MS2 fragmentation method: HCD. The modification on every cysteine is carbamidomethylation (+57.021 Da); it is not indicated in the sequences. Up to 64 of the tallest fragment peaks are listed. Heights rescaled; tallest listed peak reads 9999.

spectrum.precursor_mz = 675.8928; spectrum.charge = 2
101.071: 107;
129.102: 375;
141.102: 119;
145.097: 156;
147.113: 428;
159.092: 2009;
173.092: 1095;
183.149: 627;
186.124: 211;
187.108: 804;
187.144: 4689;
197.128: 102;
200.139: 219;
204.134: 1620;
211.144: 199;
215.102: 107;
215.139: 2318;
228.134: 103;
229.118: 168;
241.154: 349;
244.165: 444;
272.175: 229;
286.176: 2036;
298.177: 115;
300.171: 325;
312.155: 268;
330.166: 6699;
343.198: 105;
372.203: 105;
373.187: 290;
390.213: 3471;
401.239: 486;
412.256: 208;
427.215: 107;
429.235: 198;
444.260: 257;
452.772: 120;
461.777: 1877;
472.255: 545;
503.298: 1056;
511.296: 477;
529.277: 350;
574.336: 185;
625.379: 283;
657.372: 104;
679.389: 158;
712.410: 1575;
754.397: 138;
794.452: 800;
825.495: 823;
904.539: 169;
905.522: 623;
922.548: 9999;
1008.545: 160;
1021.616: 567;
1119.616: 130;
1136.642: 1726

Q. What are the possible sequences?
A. TIDVPISGRPAPK
Chance of being right: 99%

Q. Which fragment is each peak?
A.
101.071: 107 unassigned;
129.102: 375 y1-18;
141.102: 119 unassigned;
145.097: 156 unassigned;
147.113: 428 y1;
159.092: 2009 unassigned;
173.092: 1095 unassigned;
183.149: 627 internal-PI-28;
186.124: 211 unassigned;
187.108: 804 internal-DV-28;
187.144: 4689 a2;
197.128: 102 b2-18;
200.139: 219 unassigned;
204.134: 1620 unassigned;
211.144: 199 internal-PI;
215.102: 107 internal-DV;
215.139: 2318 b2;
228.134: 103 unassigned;
229.118: 168 internal-ID;
241.154: 349 unassigned;
244.165: 444 y2;
272.175: 229 unassigned;
286.176: 2036 unassigned;
298.177: 115 y3-17;
300.171: 325 unassigned;
312.155: 268 b3-18;
330.166: 6699 b3;
343.198: 105 unassigned;
372.203: 105 unassigned;
373.187: 290 unassigned;
390.213: 3471 unassigned;
401.239: 486 a4;
412.256: 208 y4;
427.215: 107 unassigned;
429.235: 198 b4;
444.260: 257 unassigned;
452.772: 120 y9-18(2+);
461.777: 1877 y9(2+);
472.255: 545 unassigned;
503.298: 1056 unassigned;
511.296: 477 internal-PISGR;
529.277: 350 unassigned;
574.336: 185 unassigned;
625.379: 283 y6;
657.372: 104 unassigned;
679.389: 158 unassigned;
712.410: 1575 y7;
754.397: 138 unassigned;
794.452: 800 unassigned;
825.495: 823 y8;
904.539: 169 y9-18;
905.522: 623 y9-17;
922.548: 9999 y9;
1008.545: 160 unassigned;
1021.616: 567 y10;
1119.616: 130 y11-17;
1136.642: 1726 y11

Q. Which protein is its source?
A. Titin (TTN, Q8WZ42), residues 29593 to 29605.

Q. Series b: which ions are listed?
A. b2, b3 and b4.